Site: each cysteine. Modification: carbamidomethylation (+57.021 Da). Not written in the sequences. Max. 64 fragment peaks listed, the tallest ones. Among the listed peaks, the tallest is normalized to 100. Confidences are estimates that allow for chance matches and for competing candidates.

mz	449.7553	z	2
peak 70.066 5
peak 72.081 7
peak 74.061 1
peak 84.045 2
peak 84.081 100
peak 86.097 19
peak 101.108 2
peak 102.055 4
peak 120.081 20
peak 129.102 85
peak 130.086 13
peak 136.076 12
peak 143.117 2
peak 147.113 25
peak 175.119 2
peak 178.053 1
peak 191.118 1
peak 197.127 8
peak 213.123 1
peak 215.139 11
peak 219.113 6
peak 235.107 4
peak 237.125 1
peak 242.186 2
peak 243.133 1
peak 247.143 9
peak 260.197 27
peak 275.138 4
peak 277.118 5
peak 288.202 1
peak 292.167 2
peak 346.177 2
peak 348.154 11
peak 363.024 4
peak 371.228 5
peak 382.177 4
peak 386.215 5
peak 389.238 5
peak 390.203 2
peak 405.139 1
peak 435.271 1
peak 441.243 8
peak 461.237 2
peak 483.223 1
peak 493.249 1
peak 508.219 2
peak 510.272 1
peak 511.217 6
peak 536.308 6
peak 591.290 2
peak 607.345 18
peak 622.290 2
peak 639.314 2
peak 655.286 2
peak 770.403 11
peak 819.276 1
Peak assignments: 147.113 y1+ | 260.197 y2+ | 389.238 y3+ | 536.308 y4+ | 607.345 y5+ | 770.403 y6+ | 292.167 b2+ | 510.272 b4+ | 639.314 b5+ | 129.102 y1-H2O+ | 130.086 y1-NH3+ | 242.186 y2-H2O+ | 371.228 y3-H2O+ | 275.138 b2-NH3+ | 346.177 b3-NH3+ | 493.249 b4-NH3+ | 622.290 b5-NH3+ | 101.108 a1+ | 441.243 parent-NH3++ | 348.154 AFE internal | 382.177 YAF internal | 390.203 FEL internal | 461.237 AFEL internal | 511.217 YAFE internal | 84.045 immonium E-H2O | 84.081 immonium K-NH3 | 86.097 immonium L/I | 102.055 immonium E | 120.081 immonium F | 136.076 immonium Y
Candidates:
* KYAFELK, probability 99%
Molecular formula: C44H67N9O11
Precursor mass error: +0.0 ppm
Share of listed intensity explained: 82%
Bonds covered: 6 of 6

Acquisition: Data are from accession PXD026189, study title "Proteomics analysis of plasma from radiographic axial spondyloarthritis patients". The analysed material came from Homo sapiens. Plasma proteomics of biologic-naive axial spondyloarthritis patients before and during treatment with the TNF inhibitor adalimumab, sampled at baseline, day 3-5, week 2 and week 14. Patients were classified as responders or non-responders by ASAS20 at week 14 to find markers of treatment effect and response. Protein digestion was performed with trypsin. MS used: Q Exactive HF.